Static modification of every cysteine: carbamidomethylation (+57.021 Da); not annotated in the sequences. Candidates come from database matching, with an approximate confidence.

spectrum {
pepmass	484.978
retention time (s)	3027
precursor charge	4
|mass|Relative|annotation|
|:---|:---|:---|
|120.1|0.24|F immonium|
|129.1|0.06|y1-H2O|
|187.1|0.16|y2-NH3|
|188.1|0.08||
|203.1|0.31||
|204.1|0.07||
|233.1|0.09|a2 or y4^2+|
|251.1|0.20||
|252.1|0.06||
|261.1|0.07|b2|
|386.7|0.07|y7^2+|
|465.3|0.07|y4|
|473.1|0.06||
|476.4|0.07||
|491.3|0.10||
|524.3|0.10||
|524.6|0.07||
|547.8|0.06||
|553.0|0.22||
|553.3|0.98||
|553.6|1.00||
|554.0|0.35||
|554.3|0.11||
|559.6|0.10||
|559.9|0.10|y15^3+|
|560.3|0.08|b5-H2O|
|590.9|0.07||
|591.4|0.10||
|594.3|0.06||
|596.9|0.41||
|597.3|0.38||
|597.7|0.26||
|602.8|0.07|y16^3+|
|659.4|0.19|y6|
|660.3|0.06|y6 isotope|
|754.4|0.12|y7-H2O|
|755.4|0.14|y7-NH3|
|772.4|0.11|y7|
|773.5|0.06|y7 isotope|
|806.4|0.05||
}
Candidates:
* MESTEKCEAVIGHFNGK (prob. 90%)
Molecular formula: C81H129N23O28S2
Calculated monoisotopic mass: 1935.8819 Da
Intensity explained: 24%
From protein: RNA-binding motif, single-stranded-interacting protein 1 (RBMS1, P29558)
Taxon: Homo sapiens
Observed mass: 1935.883 Da

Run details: Sample source (organism): Homo sapiens. Proteins were subjected to digestion with trypsin. Acquired on Orbitrap Fusion Lumos with HCD. MS2 resolution: low (0.5 m/z tolerance).